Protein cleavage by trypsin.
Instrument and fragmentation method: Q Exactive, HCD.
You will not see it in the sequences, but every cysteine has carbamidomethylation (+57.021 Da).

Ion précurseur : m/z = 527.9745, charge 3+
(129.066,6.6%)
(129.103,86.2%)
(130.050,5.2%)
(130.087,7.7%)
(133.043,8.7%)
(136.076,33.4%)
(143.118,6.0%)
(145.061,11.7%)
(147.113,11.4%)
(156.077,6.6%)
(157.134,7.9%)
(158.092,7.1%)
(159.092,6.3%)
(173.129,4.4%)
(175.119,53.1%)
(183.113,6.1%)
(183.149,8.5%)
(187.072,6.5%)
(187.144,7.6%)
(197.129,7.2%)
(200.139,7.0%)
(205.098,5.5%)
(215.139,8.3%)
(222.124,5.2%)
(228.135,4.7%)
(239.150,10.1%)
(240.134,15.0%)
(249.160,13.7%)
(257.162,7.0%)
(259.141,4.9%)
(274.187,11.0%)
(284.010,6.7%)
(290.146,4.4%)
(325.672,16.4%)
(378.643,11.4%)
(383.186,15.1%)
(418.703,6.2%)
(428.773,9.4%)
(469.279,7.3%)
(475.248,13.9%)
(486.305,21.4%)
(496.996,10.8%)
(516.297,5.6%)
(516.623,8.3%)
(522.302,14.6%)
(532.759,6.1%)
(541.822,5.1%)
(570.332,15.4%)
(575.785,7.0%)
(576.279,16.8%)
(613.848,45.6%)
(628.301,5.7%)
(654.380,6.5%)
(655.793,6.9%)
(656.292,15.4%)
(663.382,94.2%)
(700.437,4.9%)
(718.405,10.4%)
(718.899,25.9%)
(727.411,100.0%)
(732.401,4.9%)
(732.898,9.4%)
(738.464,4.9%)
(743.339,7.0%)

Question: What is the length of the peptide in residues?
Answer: Its length is 14 residues.

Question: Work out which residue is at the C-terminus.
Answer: R = arginine.

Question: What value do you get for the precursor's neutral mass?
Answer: That works out to 1580.902 Da: (m/z − 1.00728) × 3.

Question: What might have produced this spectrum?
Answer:
1. KQVSGPERTIPITR - near certain, 99%

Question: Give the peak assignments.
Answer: 727.41 y13²⁺ | 663.38 y12²⁺ | 175.12 y1 | 613.85 y11²⁺ | 718.90 y13-NH3²⁺ | 486.31 y4 | 570.33 y10²⁺ | 240.13 b2-NH3 | 522.30 parent-NH3³⁺ | 145.06 SG internal | 718.41 y13-H2O²⁺ | 239.15 b2-H2O | 428.77 y7²⁺ | 215.14 TI internal | 187.14 TI-CO internal | 469.28 y4-NH3 | 197.13 TI-H2O internal | 158.09 y1-NH3 | 200.14 QV-CO internal | 257.16 b2 | 654.38 y12-H2O²⁺ | 541.82 y9²⁺ | 259.14 y2-NH3 | 700.44 y6 | 228.14 QV internal

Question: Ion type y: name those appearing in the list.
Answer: y1, y4, y6, y7, y9, y10, y11, y12 and y13.

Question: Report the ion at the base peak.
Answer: The ion at m/z 727.411 is y13²⁺, corresponding to the last 13 residues (QVSGPERTIPITR), charge 2+.

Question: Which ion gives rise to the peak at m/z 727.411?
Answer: The peak at m/z 727.411 belongs to y13²⁺, i.e. the last 13 residues (QVSGPERTIPITR), charge 2+.

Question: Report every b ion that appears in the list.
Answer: b2.